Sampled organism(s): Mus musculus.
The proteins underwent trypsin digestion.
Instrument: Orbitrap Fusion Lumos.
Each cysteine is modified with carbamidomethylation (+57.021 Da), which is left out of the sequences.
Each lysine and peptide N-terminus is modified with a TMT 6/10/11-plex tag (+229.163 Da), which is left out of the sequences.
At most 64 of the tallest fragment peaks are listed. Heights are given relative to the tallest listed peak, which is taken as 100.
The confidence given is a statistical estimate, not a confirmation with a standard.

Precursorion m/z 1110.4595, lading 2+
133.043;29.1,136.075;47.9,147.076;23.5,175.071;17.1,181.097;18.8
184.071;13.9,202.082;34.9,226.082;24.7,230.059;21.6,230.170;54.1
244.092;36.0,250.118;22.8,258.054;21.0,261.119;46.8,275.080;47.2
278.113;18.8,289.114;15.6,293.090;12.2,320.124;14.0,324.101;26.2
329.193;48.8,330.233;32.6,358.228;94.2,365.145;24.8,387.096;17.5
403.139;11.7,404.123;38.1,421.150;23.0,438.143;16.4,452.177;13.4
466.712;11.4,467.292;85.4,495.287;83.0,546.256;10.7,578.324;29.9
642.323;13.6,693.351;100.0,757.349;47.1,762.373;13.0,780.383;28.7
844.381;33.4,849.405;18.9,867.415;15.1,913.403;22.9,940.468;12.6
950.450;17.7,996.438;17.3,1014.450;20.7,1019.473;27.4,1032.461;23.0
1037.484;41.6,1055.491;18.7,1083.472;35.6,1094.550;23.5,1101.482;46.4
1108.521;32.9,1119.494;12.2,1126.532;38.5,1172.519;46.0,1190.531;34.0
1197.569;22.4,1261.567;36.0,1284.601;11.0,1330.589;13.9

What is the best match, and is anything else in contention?
1. QHM[Oxidation]DSSTSAASSSNYCNQ [confident]

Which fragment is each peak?
693.351: b4-CH4SO
358.228: b1
467.292: a2
495.287: b2
230.170: cleaved tag
136.075: Imm-Y
275.080: internal CN
757.349: b4
261.119: y2
1101.482: b8-H2O
1172.519: b9-H2O
1126.532: b9-CH4SO
404.123: y3-NH3
244.092: y2-NH3
1261.567: b10
202.082: internal SN
1190.531: b9
844.381: b5
330.233: a1
578.324: b3-CH4SO
133.043: Imm-C(cam)
780.383: b5-CH4SO
324.101: internal YC
365.145: internal SNY
147.076: y1
421.150: y3
1032.461: b7
913.403: b6-H2O
250.118: internal NY-CO
1197.569: b10-CH4SO
1014.450: b7-H2O
278.113: internal NY
1055.491: b8-CH4SO
175.071: internal SS
438.143: internal NYC
289.114: internal SSN
867.415: b6-CH4SO
184.071: internal SN-H2O
1330.589: b11-H2O
642.323: b3
452.177: internal SSNY
1119.494: b8
403.139: y3-H2O
1284.601: b11-CH4SO